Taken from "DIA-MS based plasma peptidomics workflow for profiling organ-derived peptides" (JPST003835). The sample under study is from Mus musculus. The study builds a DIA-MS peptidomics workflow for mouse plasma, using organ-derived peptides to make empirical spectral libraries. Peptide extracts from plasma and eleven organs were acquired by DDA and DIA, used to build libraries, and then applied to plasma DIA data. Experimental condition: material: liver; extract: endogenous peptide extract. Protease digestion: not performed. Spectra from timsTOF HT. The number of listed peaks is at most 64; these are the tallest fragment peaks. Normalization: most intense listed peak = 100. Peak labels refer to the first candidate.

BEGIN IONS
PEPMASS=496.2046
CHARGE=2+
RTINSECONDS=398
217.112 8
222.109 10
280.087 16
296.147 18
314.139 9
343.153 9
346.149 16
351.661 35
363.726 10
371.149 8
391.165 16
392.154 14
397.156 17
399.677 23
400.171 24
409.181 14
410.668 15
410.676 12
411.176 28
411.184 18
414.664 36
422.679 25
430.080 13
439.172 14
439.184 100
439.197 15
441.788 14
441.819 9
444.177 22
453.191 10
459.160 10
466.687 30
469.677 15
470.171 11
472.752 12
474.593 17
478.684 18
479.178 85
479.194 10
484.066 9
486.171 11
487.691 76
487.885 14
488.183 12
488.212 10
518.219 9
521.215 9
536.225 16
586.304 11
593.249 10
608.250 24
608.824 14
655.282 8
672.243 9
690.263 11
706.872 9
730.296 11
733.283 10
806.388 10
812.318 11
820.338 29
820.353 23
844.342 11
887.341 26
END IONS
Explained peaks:
y4+ 608.25
y6+ 820.34
y6++ 410.68
y7++ 439.18
b5+ 521.22
b7+ 844.34
b7++ 422.68
y3-H2O+ 453.19
b6-NH3+ 690.26
p-NH3++ 487.69
int(DHW) 439.17
int(PDHW) 536.23
Candidate sequences:
#1 NGPDHWHE (high, 98%)
Modifications: none; Formula: C43H54N14O14; Theoretical neutral mass: 990.3944 Da; Precursor error: +0.3 ppm; Share of listed intensity explained: 29%; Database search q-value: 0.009; Species: Mus musculus; Measured neutral mass: 990.395 Da; Order not shown by the fragments: P3-D4, W6-H7